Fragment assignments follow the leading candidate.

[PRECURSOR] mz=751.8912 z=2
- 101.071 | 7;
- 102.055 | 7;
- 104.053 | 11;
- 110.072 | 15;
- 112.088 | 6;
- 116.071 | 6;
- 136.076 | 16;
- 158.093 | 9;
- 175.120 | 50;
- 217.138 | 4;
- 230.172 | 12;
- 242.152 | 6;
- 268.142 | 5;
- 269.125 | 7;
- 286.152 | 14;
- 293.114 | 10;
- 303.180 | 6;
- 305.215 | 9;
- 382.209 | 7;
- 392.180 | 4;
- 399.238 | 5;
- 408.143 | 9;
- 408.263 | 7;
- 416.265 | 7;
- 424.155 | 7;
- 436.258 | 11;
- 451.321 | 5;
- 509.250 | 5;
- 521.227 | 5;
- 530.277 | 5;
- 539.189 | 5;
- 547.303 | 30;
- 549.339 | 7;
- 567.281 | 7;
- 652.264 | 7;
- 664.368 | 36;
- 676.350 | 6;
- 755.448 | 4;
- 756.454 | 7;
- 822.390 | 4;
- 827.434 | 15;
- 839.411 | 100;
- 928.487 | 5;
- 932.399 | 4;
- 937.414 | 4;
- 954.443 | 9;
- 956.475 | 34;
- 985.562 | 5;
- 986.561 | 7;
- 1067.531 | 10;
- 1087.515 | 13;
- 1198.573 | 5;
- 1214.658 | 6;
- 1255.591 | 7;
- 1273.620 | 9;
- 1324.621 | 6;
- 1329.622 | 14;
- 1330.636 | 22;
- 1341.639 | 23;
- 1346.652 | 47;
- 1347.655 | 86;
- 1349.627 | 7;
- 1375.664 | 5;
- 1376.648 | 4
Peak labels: 175.120 -> y1 +R | 303.180 -> y2 +Q | 416.265 -> y3 +L | 547.303 -> y4 +M | 676.350 -> y5 +E | 839.411 -> y6 +Y | 954.443 -> y7 +D | 1067.531 -> y8 +L | 436.258 -> b1 +(+304.21)-M | 549.339 -> b2 +L | 664.368 -> b3 +D | 827.434 -> b4 +Y | 956.475 -> b5 +E | 1087.515 -> b6 +M | 158.093 -> y1-NH3 | 286.152 -> y2-NH3 | 399.238 -> y3-NH3 | 530.277 -> y4-NH3 | 822.390 -> y6-NH3 | 937.414 -> y7-NH3 | 408.263 -> a1 | 928.487 -> a5 | 242.152 -> LQ internal | 293.114 -> YE internal | 408.143 -> DYE internal | 424.155 -> YEM internal | 521.227 -> LDYE internal | 101.071 -> imm(Q) | 102.055 -> imm(E) | 104.053 -> imm(M) | 112.088 -> imm(R-NH3) | 136.076 -> imm(Y) | 305.215 -> tag ion
Proposed peptides:
1) (+304.21)-MLDYEMLQR, very strong
Modified residues: a TMTpro tag on the N-terminus; Chemical formula: C59[13C]7H108N14[15N]2O19S2; Mass error: +5.6 ppm; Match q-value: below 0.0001; Measured neutral mass: 1501.768 Da; Stretches of unproven order: none

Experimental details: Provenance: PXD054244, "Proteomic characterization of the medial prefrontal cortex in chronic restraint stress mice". Source organism: Mus musculus. Conditions of this sample: material: medial prefrontal cortex. Digestion was done with trypsin. Instrument of acquisition: Orbitrap Fusion Lumos.